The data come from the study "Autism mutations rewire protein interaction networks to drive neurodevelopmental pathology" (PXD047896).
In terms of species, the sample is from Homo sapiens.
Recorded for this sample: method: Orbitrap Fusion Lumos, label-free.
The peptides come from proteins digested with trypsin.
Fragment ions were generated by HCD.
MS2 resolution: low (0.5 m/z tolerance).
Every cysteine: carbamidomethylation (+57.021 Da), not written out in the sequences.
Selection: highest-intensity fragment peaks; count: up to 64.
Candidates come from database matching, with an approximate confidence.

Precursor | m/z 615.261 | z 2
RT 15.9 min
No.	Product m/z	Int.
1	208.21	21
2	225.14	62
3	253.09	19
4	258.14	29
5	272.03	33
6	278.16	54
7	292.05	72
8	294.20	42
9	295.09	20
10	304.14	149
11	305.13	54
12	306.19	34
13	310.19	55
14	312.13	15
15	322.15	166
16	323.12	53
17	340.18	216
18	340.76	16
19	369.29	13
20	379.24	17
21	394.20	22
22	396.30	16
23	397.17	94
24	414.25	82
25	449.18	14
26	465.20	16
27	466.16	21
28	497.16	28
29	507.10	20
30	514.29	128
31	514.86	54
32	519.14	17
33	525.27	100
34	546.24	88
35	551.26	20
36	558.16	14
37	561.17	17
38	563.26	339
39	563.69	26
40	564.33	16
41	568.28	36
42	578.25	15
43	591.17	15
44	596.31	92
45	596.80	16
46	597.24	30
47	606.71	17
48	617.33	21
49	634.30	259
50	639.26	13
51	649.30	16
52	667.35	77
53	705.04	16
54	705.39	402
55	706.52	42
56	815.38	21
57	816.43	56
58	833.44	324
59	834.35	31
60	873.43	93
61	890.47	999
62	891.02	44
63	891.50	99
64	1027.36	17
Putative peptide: DSHGQAAPCMR
Assignment confidence: 99%
Mods: only the fixed ones; Elemental formula: C47H76N18O17S2; Calculated monoisotopic mass: 1228.5077 Da; Explained intensity: 72%; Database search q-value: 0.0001; Protein: Protein FAM117B (FAM117B, Q6P1L5); Location: 236-246; Precursor neutral mass: 1228.507 Da
Identified fragments: y2 306.19, y3 466.16, y4 563.26, y5 634.30, y6 705.39, y7 833.44, y8 890.47, y9²⁺ 514.29, b3 340.18, b4 397.17, b5 525.27, b6 596.31, b7 667.35, y4-NH3 546.24, y5-NH3 617.33, y7-H2O 815.38, y7-NH3 816.43, y8-NH3 873.43, b3-H2O 322.15, a6 568.28, y6 M+1 706.52, y7 M+1 834.35